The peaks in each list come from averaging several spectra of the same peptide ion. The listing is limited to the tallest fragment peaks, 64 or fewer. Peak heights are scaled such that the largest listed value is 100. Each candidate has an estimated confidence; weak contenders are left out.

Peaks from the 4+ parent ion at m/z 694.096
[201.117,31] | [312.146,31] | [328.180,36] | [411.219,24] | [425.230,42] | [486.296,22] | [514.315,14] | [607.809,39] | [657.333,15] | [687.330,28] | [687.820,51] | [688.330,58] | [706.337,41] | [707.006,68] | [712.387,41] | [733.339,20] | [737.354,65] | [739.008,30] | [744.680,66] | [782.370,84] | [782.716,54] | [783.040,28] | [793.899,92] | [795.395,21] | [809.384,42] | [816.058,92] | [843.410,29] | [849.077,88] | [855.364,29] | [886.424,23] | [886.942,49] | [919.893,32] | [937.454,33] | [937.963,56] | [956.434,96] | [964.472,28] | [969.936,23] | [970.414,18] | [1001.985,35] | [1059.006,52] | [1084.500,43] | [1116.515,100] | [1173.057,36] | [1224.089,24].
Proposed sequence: VEVTLDGGETWLVC(+57.02)HLDHPEKPNK
Est. probability: 99%
Mods: carbamidomethylation on C14; Elemental formula: C122H189N33O39S; Calculated mass: 2772.3541 Da; Stretches of unproven order: V1-E2, H15-L16, P19-E20, K21-K24
Assignments: 201.117 [a2], 328.180 [b3], 411.219 [b4-H2O], 425.230 [y7²⁺], 486.296 [y4], 607.809 [y10²⁺], 657.333 [b6], 687.330 [y17³⁺], 687.820 [y11²⁺], 688.330 [y11²⁺ iso1], 706.337 [y18³⁺], 712.387 [y6], 737.354 [y12²⁺], 744.680 [y19³⁺], 782.370 [y20³⁺], 782.716 [y20³⁺ iso1], 783.040 [y20³⁺ iso2], 793.899 [y13²⁺], 816.058 [y21³⁺], 849.077 [y22³⁺], 886.942 [y14²⁺], 937.454 [y15²⁺], 937.963 [y15²⁺ iso1], 964.472 [y8], 1001.985 [y16²⁺], 1059.006 [y18²⁺], 1116.515 [y19²⁺], 1173.057 [y20²⁺]

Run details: Sample organism: Zea mays. Fragmentation = CID.